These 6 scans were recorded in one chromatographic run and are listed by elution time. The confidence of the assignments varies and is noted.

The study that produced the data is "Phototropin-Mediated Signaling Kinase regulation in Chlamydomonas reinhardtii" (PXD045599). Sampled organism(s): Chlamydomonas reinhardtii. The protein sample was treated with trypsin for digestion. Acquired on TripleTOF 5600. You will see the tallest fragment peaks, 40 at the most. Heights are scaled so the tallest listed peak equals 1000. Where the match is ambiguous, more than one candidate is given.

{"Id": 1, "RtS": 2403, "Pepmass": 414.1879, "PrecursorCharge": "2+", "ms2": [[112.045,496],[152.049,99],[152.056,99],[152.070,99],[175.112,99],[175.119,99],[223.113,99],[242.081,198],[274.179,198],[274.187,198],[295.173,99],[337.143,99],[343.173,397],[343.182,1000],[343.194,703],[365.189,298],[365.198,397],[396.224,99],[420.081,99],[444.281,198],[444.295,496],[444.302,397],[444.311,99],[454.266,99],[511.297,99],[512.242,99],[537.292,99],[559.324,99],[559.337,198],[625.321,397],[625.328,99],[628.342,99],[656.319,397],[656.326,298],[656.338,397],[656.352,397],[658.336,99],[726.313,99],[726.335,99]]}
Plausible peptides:
#1 TS[Phospho]DGLVR, 0.75
#2 T[Phospho]SDGLVR, 0.25
Protein: Plasma membrane ATPase (PMA2, Q93Z22)
Protein positions: 1033-1039
Assigned peaks for the leading candidate:
| m/z | ion |
|---|---|
| 175.119 | y1 +R |
| 274.187 | y2 +V |
| 444.295 | y4 +GL |
| 559.324 | y5 +D |
| 726.313 | y6 +S[Phospho] |
| 628.342 | y6-H3PO4 |
| 365.198 | prec-H3PO4^2 |

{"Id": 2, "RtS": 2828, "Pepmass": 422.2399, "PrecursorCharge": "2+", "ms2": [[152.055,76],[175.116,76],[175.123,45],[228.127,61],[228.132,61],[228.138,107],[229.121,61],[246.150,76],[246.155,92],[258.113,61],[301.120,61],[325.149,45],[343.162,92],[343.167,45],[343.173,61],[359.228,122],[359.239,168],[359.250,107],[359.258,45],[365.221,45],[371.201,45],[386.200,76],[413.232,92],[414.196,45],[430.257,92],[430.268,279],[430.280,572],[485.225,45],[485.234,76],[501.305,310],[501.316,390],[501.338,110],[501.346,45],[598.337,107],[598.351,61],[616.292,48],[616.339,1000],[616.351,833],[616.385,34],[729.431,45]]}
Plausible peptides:
#1 GGIDAAIAR, 0.99
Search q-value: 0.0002
Residues whose order the peaks leave open: none
Assigned peaks:
| m/z | ion |
|---|---|
| 175.116 | y1 +R |
| 246.155 | y2 +A |
| 359.239 | y3 +I |
| 430.280 | y4 +A |
| 501.316 | y5 +A |
| 616.339 | y6 +D |
| 729.431 | y7 +I |
| 365.221 | y7^2 |
| 228.132 | b3 +GGI |
| 343.162 | b4 +D |
| 414.196 | b5 +A |
| 485.234 | b6 +A |
| 598.337 | y6-H2O |
| 325.149 | b4-H2O |
| 386.200 | a5 |
| 413.232 | prec-H2O^2 |

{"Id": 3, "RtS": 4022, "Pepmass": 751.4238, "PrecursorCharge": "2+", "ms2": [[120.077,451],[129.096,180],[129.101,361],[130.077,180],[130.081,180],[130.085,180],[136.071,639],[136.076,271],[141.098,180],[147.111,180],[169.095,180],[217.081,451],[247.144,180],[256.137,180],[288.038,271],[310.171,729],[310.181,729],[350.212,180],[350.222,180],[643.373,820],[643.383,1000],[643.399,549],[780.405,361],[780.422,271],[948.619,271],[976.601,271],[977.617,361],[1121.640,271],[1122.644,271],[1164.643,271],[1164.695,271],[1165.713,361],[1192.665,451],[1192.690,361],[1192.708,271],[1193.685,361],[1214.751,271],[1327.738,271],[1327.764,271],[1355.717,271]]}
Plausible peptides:
#1 TDAPLRLPISGAYK, 0.90
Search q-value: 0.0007
Residues whose order the peaks leave open: T1-D2, A3-G11
Assigned peaks:
| m/z | ion |
|---|---|
| 147.111 | y1 +K |
| 310.171 | y2 +Y |
| 643.383 | y12^2 |
| 217.081 | b2 +TD |
| 1121.640 | b11 |
| 1192.665 | b12 +A |
| 1355.717 | b13 +Y |
| 129.101 | y1-H2O |
| 130.085 | y1-NH3 |
| 1327.738 | a13 |
| 136.076 | imm Y |
| 1122.644 | b11 13C |

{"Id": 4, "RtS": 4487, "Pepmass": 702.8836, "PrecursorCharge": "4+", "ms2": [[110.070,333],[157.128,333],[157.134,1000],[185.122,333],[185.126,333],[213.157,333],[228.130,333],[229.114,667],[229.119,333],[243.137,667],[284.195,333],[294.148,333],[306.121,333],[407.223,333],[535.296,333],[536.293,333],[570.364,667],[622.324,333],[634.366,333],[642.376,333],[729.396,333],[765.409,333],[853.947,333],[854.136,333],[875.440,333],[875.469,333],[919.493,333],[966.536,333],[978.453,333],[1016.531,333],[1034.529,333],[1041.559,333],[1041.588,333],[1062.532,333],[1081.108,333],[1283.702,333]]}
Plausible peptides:
#1 ALVELADEKGKLEAVHADVDAVAGLM[Oxidation]K, 0.90
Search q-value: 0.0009
Protein: ATP synthase delta chain, chloroplastic (ATPD, Q42687)
Protein positions: 45-71
Residues whose order the peaks leave open: A1-L2, E4-A17, V19-A21, A23-L25, M26-K27
Assigned peaks:
| m/z | ion |
|---|---|
| 294.148 | y2 +M[Oxidation]K |
| 535.296 | y5 +AGL |
| 634.366 | y6 +V |
| 919.493 | y9 +VDA |
| 1034.529 | y10 +D |
| 875.469 | y25^3 |
| 185.126 | b2 +AL |
| 284.195 | b3 +V |
| 570.364 | y6-CH4SO |
| 1016.531 | y10-H2O |
| 1041.559 | y11-CH4SO |
| 157.134 | a2 |
| 110.070 | imm H |

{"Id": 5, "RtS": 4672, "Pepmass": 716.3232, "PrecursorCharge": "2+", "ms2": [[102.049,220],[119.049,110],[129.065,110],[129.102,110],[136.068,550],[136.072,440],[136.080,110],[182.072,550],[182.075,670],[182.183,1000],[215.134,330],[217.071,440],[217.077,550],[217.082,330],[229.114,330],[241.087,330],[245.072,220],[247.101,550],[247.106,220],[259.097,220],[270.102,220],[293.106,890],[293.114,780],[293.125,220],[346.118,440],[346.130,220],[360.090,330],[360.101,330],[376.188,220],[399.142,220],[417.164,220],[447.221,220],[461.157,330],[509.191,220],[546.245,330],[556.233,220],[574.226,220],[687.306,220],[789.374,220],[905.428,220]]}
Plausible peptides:
#1 LTDEDLFASEEY, 0.90
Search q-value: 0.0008
Protein: TOG domain-containing protein (CHLRE_01g015600v5, A0A2K3E5R0)
Protein positions: 2698-2709
Residues whose order the peaks leave open: L1-D5, F7-A8, S9-Y12
Assigned peaks:
| m/z | ion |
|---|---|
| 574.226 | b5 |
| 687.306 | b6 +L |
| 905.428 | b8 +FA |
| 293.114 | y2-H2O |
| 509.191 | y4-H2O |
| 556.233 | b5-H2O |

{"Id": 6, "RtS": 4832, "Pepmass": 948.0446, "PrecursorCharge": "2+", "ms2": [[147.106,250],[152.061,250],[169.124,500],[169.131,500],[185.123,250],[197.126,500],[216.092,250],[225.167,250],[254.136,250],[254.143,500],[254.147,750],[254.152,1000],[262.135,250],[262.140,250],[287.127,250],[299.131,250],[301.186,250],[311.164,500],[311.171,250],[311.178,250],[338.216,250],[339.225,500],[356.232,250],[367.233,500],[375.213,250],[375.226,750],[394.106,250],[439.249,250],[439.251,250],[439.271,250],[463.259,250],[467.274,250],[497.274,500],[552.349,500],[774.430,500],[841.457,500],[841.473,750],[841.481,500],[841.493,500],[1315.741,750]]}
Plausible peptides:
#1 GGVPVGIGANSVITNAIIDK, 0.90
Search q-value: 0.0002
Protein: Glucose-1-phosphate adenylyltransferase (CHLRE_13g567950v5, A0A2K3CZF3)
Protein positions: 446-465
Residues whose order the peaks leave open: G1-V3, V5-I7, G8-I13, T14-I17, D19-K20
Assigned peaks:
| m/z | ion |
|---|---|
| 262.140 | y2 +DK |
| 375.226 | y3 +I |
| 774.430 | y7 |
| 1315.741 | y13 |
| 841.481 | y17^2 |
| 311.171 | b4 |